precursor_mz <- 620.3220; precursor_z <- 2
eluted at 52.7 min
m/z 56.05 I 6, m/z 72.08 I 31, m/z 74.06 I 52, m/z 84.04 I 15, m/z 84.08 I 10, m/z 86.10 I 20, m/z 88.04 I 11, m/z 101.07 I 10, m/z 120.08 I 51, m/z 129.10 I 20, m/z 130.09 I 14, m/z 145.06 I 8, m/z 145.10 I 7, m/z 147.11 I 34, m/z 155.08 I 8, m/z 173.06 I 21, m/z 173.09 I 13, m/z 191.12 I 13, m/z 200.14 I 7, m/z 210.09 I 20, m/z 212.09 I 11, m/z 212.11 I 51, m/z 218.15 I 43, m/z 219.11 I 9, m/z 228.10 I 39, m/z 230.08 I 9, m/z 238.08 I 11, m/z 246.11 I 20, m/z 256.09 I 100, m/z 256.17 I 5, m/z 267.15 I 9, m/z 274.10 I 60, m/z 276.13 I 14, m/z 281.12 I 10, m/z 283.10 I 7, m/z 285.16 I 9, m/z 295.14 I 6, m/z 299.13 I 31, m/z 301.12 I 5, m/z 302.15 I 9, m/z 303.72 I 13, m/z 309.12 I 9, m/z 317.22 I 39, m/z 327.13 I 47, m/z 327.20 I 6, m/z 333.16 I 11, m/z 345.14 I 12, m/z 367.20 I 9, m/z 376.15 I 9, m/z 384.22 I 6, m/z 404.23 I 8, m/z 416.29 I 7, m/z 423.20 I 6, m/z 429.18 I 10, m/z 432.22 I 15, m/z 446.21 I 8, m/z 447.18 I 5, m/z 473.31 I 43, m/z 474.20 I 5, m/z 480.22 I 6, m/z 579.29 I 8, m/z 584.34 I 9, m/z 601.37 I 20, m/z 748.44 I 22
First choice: DGTAFFQGVVAK
ID confidence: 99%
Lower-ranked matches: none
Molecular formula: C57H86N14O17
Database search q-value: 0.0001
From protein: Asparagine--tRNA ligase (asnS, A0A3F3H614)
Species: Fructobacillus tropaeoli
Precursor neutral mass: 1238.629 Da
Ions assigned: 147.11 [y1], 218.15 [y2], 317.22 [y3], 416.29 [y4], 473.31 [y5], 601.37 [y6], 748.44 [y7], 173.06 [b2], 274.10 [b3], 345.14 [b4], 129.10 [y1-H2O], 130.09 [y1-NH3], 200.14 [y2-H2O], 584.34 [y6-NH3], 256.09 [b3-H2O], 327.13 [b4-H2O], 474.20 [b5-H2O], 88.04 [a1], 145.06 [a2], 246.11 [a3], 145.10 [internal TA-CO], 155.08 [internal TA-H2O], 173.09 [internal TA], 191.12 [internal AF-CO], 219.11 [internal AF], 256.17 [internal GVV], 267.15 [internal FF-CO], 276.13 [internal FQ], 285.16 [internal QGV], 295.14 [internal FF], 327.20 [internal GVVA], 333.16 [internal FQG], 384.22 [internal QGVV], 432.22 [internal FQGV], 480.22 [internal FFQG], 72.08 [imm. V], 74.06 [imm. T], 84.04 [imm. Q-NH3], 84.08 [imm. K-NH3], 101.07 [imm. Q], 120.08 [imm. F]

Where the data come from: Sample from Fructobacillus tropaeoli. Conditions of this sample: strain: CRL 2034; material: cell-free extract; medium: MRSf; time: 24 h growth; extract: size-exclusion chromatography selenium peak fraction, trypsin digest. Protein cleavage by trypsin. Spectra were recorded on Q Exactive HF using HCD fragmentation.